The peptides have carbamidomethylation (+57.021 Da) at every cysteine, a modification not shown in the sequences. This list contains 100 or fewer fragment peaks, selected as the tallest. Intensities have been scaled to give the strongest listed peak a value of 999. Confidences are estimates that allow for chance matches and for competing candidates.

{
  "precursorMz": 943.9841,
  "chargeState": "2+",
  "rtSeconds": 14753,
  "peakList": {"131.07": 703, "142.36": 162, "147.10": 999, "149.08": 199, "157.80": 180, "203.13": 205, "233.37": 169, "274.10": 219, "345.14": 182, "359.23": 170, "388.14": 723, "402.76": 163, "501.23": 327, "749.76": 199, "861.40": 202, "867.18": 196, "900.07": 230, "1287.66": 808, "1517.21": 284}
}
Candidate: [Carbamyl]-AGTDLVNFLSYFVELR
Assignment confidence: less likely
Next best: none
Precursor neutral mass: 1885.954 Da
Marked peaks:
274.10  int(GTD)
388.14  b4
501.23  b5
861.40  b8
1287.66  y10

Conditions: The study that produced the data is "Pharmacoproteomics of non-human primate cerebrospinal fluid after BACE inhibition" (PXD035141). Material from Macaca mulatta was analysed. Sample conditions: material: cerebrospinal fluid. Protease for the digest: trypsin. Spectra were acquired by HCD fragmentation; the instrument was Q Exactive.